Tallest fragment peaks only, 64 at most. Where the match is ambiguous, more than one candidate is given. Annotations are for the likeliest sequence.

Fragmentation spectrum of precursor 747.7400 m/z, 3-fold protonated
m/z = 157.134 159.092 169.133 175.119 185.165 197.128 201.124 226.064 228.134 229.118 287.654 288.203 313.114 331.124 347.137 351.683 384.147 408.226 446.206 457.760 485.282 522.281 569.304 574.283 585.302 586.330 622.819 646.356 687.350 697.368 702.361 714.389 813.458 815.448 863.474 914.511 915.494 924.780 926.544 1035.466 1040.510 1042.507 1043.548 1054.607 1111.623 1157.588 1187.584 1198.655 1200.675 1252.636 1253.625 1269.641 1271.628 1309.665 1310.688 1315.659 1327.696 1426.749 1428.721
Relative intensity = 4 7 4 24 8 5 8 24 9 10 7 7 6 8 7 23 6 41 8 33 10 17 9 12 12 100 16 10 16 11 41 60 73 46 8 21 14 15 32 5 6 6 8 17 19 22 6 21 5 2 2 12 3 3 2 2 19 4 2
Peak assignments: nothing assigned
Interpretation: no reliable match

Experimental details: The sample was taken from Mus musculus. Recorded for this sample: material: nuclear extract; extract: GFP-trap immunoprecipitate. Proteins were subjected to digestion with trypsin. Acquired on Q Exactive HF-X with HCD.